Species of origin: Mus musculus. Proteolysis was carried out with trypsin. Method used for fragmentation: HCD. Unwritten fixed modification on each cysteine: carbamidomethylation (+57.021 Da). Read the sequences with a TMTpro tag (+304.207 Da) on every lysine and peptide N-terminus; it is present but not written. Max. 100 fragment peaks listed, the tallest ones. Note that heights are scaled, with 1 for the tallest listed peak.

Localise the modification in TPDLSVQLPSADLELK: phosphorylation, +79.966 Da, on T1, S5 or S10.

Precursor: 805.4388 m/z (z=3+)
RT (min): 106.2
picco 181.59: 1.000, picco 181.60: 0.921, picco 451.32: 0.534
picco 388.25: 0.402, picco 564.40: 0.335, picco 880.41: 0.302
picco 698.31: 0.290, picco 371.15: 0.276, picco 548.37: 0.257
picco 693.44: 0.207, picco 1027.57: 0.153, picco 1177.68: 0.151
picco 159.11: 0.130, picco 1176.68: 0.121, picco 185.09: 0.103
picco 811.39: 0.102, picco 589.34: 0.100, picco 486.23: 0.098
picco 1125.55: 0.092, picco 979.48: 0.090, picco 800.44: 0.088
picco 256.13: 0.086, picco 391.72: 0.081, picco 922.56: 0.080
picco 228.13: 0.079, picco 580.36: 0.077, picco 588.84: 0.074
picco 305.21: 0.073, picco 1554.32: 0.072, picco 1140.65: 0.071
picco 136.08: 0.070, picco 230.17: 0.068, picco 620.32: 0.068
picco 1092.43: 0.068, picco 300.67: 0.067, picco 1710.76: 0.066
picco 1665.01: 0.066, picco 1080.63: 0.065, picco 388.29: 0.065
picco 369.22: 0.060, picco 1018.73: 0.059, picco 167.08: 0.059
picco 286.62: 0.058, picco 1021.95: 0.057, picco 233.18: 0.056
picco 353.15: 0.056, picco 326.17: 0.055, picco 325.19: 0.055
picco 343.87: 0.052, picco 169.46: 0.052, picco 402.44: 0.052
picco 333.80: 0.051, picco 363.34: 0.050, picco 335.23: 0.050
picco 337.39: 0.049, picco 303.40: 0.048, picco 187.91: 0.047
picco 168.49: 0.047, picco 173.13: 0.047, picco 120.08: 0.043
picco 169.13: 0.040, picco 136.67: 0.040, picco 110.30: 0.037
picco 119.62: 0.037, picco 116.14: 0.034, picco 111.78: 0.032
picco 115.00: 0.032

The assignment to T1 agrees with b1 at 486.23, b3 at 698.31 and b4 at 811.39, while the assignment to S5 does not. Evidence: b3 at 698.31, b4 at 811.39 and y8 at 1176.68. Fits T1. Does not fit S10. It is on T1, making the peptide T[+79.9663]PDLSVQLPSADLELK.

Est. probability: 0.99
Peak assignments:
256.13  internal PSA
305.21  whole tag
326.17  internal PDL
371.15  internal PSAD
451.32  y1
486.23  b1
564.40  y2
588.84  y8++
589.34  y8++ isotope
693.44  y3
698.31  b3
800.44  b5-H3PO4
811.39  b4
880.41  b5-H2O
979.48  b6-H2O
1027.57  b7-H3PO4
1125.55  b7
1140.65  b8-H3PO4
1176.68  y8
1177.68  y8 isotope